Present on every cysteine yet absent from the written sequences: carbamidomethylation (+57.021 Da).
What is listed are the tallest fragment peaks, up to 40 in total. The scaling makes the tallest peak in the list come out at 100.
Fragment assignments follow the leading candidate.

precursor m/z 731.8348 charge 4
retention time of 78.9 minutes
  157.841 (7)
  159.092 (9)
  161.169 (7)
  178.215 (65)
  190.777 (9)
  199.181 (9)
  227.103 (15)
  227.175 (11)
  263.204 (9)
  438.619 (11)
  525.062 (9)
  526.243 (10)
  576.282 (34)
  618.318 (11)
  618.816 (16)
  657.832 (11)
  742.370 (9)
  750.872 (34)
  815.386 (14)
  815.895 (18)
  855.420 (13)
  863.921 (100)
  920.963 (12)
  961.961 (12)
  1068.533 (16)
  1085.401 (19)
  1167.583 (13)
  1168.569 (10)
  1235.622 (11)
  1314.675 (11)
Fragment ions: 1068.53 = y(7), 1167.58 = y(8) +V, 1314.68 = y(9) +F, 657.83 = y(9)++, 750.87 = y(10)++ +W, 815.39 = y(11)++ +E, 863.92 = y(12)++ +P, 576.28 = y(12)+++, 1085.40 = b(9), 526.24 = y(7)-NH3++, 742.37 = y(10)-NH3++, 855.42 = y(12)-NH3++, 227.10 = int. PE, 159.09 = Imm-W, 815.90 = y(11)++ isotope
Top candidate: YTFNEDEGELPEWFVQEEK[GG]QHR - 0.90
Mods: a diglycine remnant of ubiquitin on K19 | Precursor error: +1.8 ppm | Share of listed intensity explained: 61% | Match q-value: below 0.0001 | Measured neutral mass: 2923.310 Da

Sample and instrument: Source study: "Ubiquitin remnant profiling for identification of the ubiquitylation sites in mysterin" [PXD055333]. The sample comes from Homo sapiens. Experimental condition: strain: HEK293T; material: cells; genotype: mysterin RING finger and RZ finger mutant (H4014N/H4509A) overexpression; extract: K-ε-GG ubiquitin remnant peptide enrichment. Protease for the digest: trypsin. Instrument used: Orbitrap Fusion Lumos. Fragmentation used: HCD.